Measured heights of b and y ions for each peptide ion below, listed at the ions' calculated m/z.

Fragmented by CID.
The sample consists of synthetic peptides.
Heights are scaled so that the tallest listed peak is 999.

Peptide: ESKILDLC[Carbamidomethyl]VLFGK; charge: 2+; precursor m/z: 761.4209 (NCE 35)
345.177 55 b(3)
351.203 166 y(3)
458.261 166 b(4)
464.287 166 y(4)
563.355 55 y(5)
571.345 166 b(5)
653.384 500 y(11)(2+)
686.372 222 b(6)
696.900 555 y(12)(2+)
723.386 222 y(6)
836.470 555 y(7)
951.497 611 y(8)
1064.581 999 y(9)
1171.639 111 b(10)
1177.665 444 y(10)
1318.708 111 b(11)

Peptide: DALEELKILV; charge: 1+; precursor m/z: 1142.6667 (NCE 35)
429.198 20 b(4)
472.349 30 y(4)
558.241 90 b(5)
585.433 20 y(5)
671.325 300 b(6)
714.476 10 y(6)
799.420 120 b(7)
912.504 999 b(8)
1025.588 829 b(9)
1027.640 90 y(9)

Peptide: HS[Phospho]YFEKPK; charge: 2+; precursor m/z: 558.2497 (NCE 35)
244.166 230 y(2)
251.155 10 y(4)(2+)
305.065 90 b(2)
324.689 10 y(5)(2+)
372.261 210 y(3)
406.221 30 y(6)(2+)
436.671 120 b(6)(2+)
468.128 40 b(3)
485.197 140 b(7)(2+)
489.720 110 y(7)(2+)
501.303 999 y(4)
615.196 50 b(4)
648.372 100 y(5)
744.239 230 b(5)
811.435 180 y(6)
872.334 200 b(6)
969.387 30 b(7)
978.433 100 y(7)